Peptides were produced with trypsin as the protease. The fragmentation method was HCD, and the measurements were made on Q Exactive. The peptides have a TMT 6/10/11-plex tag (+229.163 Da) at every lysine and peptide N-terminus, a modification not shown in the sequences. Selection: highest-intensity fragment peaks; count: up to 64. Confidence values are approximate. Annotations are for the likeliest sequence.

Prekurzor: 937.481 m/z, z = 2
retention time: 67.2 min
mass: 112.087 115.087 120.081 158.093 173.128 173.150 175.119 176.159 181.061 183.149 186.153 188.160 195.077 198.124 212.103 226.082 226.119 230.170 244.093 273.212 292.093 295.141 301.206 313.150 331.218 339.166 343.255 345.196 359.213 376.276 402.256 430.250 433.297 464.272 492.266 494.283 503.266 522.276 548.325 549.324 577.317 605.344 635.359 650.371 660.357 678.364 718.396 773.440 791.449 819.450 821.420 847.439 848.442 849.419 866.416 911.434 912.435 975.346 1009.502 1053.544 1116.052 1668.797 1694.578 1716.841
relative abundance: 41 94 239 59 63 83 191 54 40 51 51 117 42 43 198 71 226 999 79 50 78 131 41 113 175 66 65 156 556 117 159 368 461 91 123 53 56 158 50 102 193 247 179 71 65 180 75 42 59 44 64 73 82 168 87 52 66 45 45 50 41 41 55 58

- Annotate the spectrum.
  {"376.28": "y1", "433.30": "y2", "548.33": "y3", "605.34": "y4", "821.42": "y6", "359.21": "b1", "430.25": "b2", "577.32": "b3", "678.36": "b4", "791.45": "b5", "1053.54": "b7", "660.36": "b4-H2O", "773.44": "b5-H2O", "331.22": "a1", "402.26": "a2", "549.32": "a3", "650.37": "a4", "120.08": "imm(F)", "230.17": "tag ion"}

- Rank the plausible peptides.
  EAFTLFDTDGDGK (very strong, 99%)

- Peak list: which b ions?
  b1, b2, b3, b4, b5 and b7.